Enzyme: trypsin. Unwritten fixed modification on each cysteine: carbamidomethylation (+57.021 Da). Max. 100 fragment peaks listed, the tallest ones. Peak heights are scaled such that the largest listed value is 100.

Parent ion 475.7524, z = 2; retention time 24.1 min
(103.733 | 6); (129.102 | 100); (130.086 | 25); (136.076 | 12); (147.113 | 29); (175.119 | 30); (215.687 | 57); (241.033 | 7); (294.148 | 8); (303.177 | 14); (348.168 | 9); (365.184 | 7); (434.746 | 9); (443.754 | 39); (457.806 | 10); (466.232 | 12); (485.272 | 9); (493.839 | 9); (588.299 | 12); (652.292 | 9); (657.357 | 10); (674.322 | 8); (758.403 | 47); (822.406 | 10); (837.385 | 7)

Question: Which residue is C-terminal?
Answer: Lysine, i.e. K.

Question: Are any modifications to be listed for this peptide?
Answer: Yes. Mods: oxidation on M8.

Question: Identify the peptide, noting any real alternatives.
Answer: KGLADTAM[Oxidation]K (0.99)

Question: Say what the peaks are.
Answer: {"y1 +K": 147.11, "y2 +M[Oxidation]": 294.15, "y3 +A": 365.18, "y4 +T": 466.23, "y6 +AD": 652.29, "y8 +GL": 822.41, "b5": 485.27, "b7 +TA": 657.36, "y1-18": 129.10, "y1-17": 130.09, "y6-64": 588.30, "y8-64": 758.40, "parent-64^2+": 443.75}

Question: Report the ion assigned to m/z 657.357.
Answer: m/z 657.357 is assigned as b7, that is, the first 7 residues (KGLADTA), charge 1+.

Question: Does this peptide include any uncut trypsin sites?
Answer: Number missed: 1, directly after K1.

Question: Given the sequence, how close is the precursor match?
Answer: Calculation gives m/z 475.7524, hence an error of 0.0 ppm.